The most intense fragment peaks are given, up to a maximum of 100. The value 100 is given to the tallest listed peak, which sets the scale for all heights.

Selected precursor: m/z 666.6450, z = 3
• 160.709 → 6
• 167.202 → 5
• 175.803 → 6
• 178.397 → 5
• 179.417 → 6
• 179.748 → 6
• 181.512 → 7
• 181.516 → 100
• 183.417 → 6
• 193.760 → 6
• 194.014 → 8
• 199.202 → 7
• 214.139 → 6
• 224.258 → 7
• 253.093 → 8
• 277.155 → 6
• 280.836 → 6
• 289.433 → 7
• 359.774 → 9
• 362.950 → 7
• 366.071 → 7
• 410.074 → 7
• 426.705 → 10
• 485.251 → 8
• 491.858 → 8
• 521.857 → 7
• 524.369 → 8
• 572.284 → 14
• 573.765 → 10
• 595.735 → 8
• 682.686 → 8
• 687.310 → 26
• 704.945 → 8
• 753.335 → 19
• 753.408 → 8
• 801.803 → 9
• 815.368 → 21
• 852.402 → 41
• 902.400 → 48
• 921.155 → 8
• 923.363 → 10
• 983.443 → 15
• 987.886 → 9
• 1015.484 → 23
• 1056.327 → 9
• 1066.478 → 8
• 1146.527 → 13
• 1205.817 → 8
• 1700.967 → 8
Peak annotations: {"485.251": "y3+", "572.284": "y4+", "687.310": "y5+", "815.368": "y6+", "902.400": "y7+", "1015.484": "y8+", "1146.527": "y9+", "573.765": "y9++", "753.335": "b6+", "852.402": "b7+", "426.705": "b7++", "983.443": "b8+", "253.093": "internal HD"}
Proposed peptides:
#1 LHDQC[+57.0215]VVMLSQDSFYR [confident, 99%]
Modifications: carbamidomethylation on C5
Formula: C86H132N24O27S2
Precursor error: -0.2 ppm
Backbone bonds with an ion: 8 of 15
Source protein: Uridine kinase (CHLRE_16g681850v5, A0A2K3CV13)
Position in protein: 60-75
Species: Chlamydomonas reinhardtii
Observed mass: 1996.913 Da
Stretches of unproven order: L1-V6, F14-R16

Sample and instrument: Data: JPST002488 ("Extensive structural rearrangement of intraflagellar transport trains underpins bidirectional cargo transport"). Taxon: Chlamydomonas reinhardtii. Experimental condition: strain: CC-4422 (dhc1b-3, mt+); genotype: dhc1b-3 temperature-sensitive dynein-2 heavy chain mutant; material: cilia; treatment: 34 °C for 10 hours, in situ DSSO cross-linking; medium: Tris-acetate-phosphate (TAP); extract: DSSO cross-linked peptides, size exclusion chromatography fraction; fraction: SEC C4. Protein digestion was performed with trypsin. Instrument: Orbitrap Eclipse.